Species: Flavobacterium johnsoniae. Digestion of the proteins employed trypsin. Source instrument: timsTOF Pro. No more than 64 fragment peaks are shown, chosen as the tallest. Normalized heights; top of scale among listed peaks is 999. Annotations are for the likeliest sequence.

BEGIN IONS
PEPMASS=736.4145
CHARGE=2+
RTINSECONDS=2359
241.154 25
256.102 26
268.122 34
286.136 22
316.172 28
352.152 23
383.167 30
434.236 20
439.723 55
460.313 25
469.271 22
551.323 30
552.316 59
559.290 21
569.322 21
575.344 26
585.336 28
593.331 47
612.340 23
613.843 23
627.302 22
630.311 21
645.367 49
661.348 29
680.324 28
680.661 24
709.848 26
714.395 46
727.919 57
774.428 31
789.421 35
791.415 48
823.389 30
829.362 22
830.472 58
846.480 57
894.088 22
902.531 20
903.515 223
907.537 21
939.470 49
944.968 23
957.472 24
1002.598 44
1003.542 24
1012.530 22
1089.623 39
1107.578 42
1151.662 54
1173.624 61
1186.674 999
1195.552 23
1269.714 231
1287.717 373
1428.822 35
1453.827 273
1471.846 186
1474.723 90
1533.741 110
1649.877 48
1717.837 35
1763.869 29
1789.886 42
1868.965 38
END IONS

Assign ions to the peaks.
y4 = 460.31; b6-18 = 551.32; b6 = 569.32; y5 = 575.34; precursor-17^2 = 727.92; y8 = 846.48; y9 = 903.52; y10 = 1002.60; b11 = 1012.53; y11 = 1089.62; y12 = 1186.67; y13-18 = 1269.71; y13 = 1287.72; precursor = 1471.85

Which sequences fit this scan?
LATPSVGGTIN[Deamidated]IVTK
ID confidence: fairly confident, 90%
Not ruled out: nothing close

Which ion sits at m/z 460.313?
That's y4 at m/z 460.313, in other words the last 4 residues (IVTK), charge 1+.

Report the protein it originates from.
TonB-dependent receptor (BKM63_04855, A0A1J7BY14), residues 222 to 236 (shared; other genes: 1).

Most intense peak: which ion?
m/z 1186.674 is y12: the last 12 residues (PSVGGTINIVTK), charge 1+.

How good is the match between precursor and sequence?
Theory gives m/z 736.4220; the error is then -10.1 ppm.